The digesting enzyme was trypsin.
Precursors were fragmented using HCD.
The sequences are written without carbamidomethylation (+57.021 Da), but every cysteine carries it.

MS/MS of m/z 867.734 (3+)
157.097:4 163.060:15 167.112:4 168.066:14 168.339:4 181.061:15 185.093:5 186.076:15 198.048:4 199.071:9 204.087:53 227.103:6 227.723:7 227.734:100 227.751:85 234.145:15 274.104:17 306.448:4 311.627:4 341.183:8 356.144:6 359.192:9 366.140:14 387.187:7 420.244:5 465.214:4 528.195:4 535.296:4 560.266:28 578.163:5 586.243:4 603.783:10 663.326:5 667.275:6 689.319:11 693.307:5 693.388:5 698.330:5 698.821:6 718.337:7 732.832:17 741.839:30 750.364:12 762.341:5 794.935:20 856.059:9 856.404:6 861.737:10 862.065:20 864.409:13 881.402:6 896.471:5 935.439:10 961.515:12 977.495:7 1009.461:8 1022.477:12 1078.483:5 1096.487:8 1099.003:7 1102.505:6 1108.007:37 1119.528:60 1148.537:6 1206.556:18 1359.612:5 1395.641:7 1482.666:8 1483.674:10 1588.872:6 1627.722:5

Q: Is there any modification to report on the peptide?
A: No modifications to list.

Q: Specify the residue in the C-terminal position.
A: Lysine (K).

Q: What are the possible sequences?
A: ESGLPEEHSSLTQSPSANSENSVSK [firm, 99%]

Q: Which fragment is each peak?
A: y2 = 234.15, y3++ = 167.11, y4 = 420.24, y6 = 663.33, y7 = 750.36, y8 = 864.41, y9 = 935.44, y10 = 1022.48, y11 = 1119.53, y11++ = 560.27, y12 = 1206.56, y12++ = 603.78, y14++ = 718.34, y21++ = 1108.01, b3 = 274.10, b4 = 387.19, b13 = 1395.64, b13++ = 698.33, b14 = 1482.67, b14++ = 741.84, y11-NH3 = 1102.51, y21-H2O++ = 1099.00, b2-H2O = 199.07, b13-H2O++ = 689.32, b14-H2O++ = 732.83, a4 = 359.19, precursor-H2O+++ = 861.74, precursor-NH3+++ = 862.07, internal SP-CO = 157.10, internal SP = 185.09, internal PE = 227.10, internal PEE = 356.14, internal PSANSE = 586.24, b14 isotope = 1483.67

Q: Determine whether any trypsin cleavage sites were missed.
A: None were missed.

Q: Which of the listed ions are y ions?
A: y2, y3, y4, y6, y7, y8, y9, y10, y11, y12, y14 and y21.

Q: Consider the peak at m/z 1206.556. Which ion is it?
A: m/z 1206.556 represents y12, namely the last 12 residues (SPSANSENSVSK), charge 1+.